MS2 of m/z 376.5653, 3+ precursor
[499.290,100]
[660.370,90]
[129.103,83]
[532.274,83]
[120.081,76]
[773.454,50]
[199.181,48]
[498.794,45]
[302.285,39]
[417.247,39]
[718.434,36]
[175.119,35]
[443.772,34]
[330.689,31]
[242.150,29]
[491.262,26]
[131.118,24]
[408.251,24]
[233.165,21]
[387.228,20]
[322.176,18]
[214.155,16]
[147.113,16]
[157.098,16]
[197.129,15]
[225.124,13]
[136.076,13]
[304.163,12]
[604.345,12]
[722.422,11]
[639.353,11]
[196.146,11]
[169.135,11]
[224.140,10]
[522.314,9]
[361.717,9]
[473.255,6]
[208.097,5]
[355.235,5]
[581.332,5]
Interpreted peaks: y8-NH3 2+ = 499.290, y5 = 660.370, y4 = 532.274, y6 = 773.454, y8-H2O 2+ = 498.794, y3 = 417.247, y1 = 175.119, y7 2+ = 443.772, y5 2+ = 330.689, b2 = 242.150, y6 2+ = 387.228, y5-NH3 2+ = 322.176, a2 = 214.155, b2-NH3 = 225.124, y2 = 304.163, b2-H2O = 224.140, b3 = 355.235
Putative IDs:
- LQLLKDLER (prob. 99%)
PTMs: none
Bond coverage: 7 of 8
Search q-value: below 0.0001
Source protein: Laminin subunit beta-1 (LAMB1, P07942)
Taxon: Homo sapiens
Measured neutral mass: 1126.674 Da

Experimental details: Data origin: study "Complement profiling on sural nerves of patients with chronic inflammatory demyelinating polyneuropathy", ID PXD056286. Biological source: Homo sapiens. Conditions of this sample: material: sural nerve. The digestion used trypsin. Precursors were fragmented using HCD; instrument: Q Exactive HF.